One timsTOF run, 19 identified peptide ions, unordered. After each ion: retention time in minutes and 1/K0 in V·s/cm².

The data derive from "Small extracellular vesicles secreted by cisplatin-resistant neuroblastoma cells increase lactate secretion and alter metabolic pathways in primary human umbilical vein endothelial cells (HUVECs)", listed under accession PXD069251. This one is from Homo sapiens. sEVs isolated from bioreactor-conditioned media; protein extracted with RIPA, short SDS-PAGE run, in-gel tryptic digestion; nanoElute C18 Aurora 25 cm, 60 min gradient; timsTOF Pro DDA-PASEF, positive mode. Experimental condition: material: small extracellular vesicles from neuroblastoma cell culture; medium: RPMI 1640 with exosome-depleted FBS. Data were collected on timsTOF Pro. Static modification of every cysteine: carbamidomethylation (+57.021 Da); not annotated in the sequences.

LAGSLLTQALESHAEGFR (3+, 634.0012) RT 41.3 min; 1/K0 = 0.894
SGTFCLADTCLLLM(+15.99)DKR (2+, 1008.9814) RT 39.9 min; 1/K0 = 1.259
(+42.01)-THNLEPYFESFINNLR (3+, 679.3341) RT 55.6 min; 1/K0 = 0.909
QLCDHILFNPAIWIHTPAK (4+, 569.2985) RT 45.4 min; 1/K0 = 0.863
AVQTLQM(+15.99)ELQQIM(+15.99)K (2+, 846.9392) RT 36.2 min; 1/K0 = 1.080
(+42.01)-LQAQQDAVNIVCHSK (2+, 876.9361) RT 27.3 min; 1/K0 = 1.146
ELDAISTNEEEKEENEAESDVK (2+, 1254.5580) RT 25.3 min; 1/K0 = 1.229
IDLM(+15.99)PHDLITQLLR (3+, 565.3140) RT 50.2 min; 1/K0 = 0.796
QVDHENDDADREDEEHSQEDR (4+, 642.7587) RT 8.0 min; 1/K0 = 0.846
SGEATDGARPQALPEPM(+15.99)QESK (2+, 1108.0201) RT 16.5 min; 1/K0 = 1.195
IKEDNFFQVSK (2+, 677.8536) RT 24.1 min; 1/K0 = 0.962
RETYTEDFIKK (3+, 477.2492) RT 15.6 min; 1/K0 = 0.765
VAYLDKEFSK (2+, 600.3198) RT 20.5 min; 1/K0 = 0.906
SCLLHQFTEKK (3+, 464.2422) RT 15.9 min; 1/K0 = 0.732
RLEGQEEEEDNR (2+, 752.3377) RT 9.2 min; 1/K0 = 0.980
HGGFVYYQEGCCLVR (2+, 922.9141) RT 28.2 min; 1/K0 = 1.100
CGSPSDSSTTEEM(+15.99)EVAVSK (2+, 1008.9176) RT 16.4 min; 1/K0 = 1.101
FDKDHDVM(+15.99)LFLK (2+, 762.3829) RT 27.0 min; 1/K0 = 1.057
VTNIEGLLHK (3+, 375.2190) RT 25.7 min; 1/K0 = 0.711